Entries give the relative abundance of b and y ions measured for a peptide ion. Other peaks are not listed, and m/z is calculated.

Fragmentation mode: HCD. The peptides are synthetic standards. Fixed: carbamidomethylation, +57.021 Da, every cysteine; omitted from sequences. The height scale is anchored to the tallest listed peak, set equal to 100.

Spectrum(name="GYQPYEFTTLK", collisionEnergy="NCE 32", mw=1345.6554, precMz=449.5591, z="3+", mz=[147.113, 221.092, 260.197, 349.151, 361.245, 451.237, 462.292, 499.763, 609.361, 738.403, 901.467], RelativeIntensity=[100, 59, 39, 25, 39, 14, 18, 12, 7, 15, 15], label=["y_1", "b_2", "y_2", "b_3", "y_3", "y_7++", "y_4", "y_8++", "y_5", "y_6", "y_7"])

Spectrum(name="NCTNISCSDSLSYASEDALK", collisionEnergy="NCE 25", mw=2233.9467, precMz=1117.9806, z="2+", mz=[275.081, 376.129, 490.171, 603.255, 662.336, 733.373, 896.436, 983.468, 1060.959, 1183.584, 1298.611, 1385.643, 1545.674, 1632.706, 1745.790, 1859.833], RelativeIntensity=[21, 8, 22, 41, 29, 16, 18, 34, 8, 16, 14, 23, 27, 100, 14, 10], label=["b_2", "b_3", "b_4", "b_5", "y_6", "y_7", "y_8", "y_9", "y_19++", "y_11", "y_12", "y_13", "y_14", "y_15", "y_16", "y_17"])

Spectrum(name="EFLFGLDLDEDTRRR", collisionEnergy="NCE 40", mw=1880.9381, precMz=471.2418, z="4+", mz=[175.119, 277.118, 294.688, 331.220, 352.202, 390.202, 416.723, 474.236, 530.778, 588.292, 644.834, 673.345], RelativeIntensity=[100, 12, 27, 3, 10, 4, 30, 24, 28, 33, 6, 17], label=["y_1", "b_2", "y_4++", "y_2", "y_5++", "b_3", "y_6++", "y_7++", "y_8++", "y_9++", "y_10++", "y_11++"])